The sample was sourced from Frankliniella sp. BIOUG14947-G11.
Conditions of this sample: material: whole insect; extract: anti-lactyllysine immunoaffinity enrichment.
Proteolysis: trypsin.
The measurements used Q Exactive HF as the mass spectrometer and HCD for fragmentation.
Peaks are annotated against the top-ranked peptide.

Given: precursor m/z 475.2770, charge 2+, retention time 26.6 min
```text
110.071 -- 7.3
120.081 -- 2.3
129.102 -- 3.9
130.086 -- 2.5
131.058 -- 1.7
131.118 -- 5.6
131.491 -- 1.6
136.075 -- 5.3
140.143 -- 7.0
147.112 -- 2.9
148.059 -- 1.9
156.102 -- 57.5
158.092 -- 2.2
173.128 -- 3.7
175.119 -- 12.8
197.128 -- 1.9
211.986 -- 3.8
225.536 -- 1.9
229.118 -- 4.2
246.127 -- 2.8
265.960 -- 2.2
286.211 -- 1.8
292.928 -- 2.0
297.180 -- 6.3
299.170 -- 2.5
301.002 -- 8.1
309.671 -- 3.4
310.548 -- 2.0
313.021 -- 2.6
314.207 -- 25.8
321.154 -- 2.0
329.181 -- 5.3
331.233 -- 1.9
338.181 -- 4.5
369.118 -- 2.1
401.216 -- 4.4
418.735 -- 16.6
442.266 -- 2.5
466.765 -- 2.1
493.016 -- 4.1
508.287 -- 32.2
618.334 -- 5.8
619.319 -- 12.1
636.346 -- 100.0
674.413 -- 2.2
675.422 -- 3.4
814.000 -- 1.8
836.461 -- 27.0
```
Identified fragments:
136.075,Imm-Y
158.092,y1-NH3
175.119,y1
286.211,a2
297.180,b2-NH3
299.170,internal-QGL
314.207,b2
321.154,y2-NH3
329.181,internal-K[+72.0211]Q
338.181,y2
418.735,y6++
442.266,b3
466.765,parent-NH3++
508.287,y4
619.319,y5-NH3
636.346,y5
836.461,y6
ID: LK[+72.0211]QGLYR
Certainty: 90%
Competing matches: none
PTMs: lactylation on K2 | Molecular formula: C43H72N12O12 | Calculated mass: 948.5393 Da | Bond coverage: 5 of 6 | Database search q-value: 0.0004